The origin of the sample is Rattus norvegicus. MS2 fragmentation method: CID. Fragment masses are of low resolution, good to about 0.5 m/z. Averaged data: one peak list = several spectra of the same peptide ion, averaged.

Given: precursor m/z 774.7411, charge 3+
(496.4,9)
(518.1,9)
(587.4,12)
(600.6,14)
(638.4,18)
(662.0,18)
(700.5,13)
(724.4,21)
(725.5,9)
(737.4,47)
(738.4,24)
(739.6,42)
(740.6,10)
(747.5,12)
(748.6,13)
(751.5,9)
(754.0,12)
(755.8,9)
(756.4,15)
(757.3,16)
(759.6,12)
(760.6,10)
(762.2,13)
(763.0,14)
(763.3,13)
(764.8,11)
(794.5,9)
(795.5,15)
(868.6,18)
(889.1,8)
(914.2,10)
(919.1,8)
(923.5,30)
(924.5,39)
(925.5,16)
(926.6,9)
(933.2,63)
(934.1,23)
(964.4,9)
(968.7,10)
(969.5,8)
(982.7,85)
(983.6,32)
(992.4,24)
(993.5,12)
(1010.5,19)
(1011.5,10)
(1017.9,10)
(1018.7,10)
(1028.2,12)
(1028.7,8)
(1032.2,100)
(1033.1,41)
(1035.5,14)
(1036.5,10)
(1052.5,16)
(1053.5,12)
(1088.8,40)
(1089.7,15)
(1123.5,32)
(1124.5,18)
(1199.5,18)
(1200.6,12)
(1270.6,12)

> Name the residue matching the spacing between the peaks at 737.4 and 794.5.
Taking the difference yields 57.1, in agreement with glycine (G), residue mass 57.0.

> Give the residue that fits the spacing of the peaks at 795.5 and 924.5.
The difference is 129.0, which corresponds to glutamate (E), residue mass 129.0.

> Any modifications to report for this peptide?
Yes. To report: cyclisation to pyroglutamate on Q1.

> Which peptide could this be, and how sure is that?
Q(pyro)RVEAAVGESLFQEAHEVVLK, 0.99

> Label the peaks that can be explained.
587.4 -> y5, 724.4 -> y6, 795.5 -> y7, 924.5 -> y8, 1052.5 -> y9, 1199.5 -> y10, 600.6 -> y10++, 914.2 -> y17++, 1028.2 -> y19++, 638.4 -> b6, 737.4 -> b7, 794.5 -> b8, 923.5 -> b9, 1010.5 -> b10, 1123.5 -> b11, 1270.6 -> b12, 868.6 -> b16++, 933.2 -> b17++, 982.7 -> b18++, 1032.2 -> b19++, 1088.8 -> b20++, 1035.5 -> y9-NH3, 764.8 -> y13++ or b14++, 725.5 -> y6 13C, 738.4 -> b7 13C, 925.5 -> y8 13C, 1011.5 -> b10 13C, 1036.5 -> y9-NH3 13C, 1053.5 -> y9 13C, 1124.5 -> b11 13C, 1200.6 -> y10 13C

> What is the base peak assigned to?
The peak at m/z 1032.2 belongs to b19++, i.e. the first 19 residues (QRVEAAVGESLFQEAHEVV), charge 2+.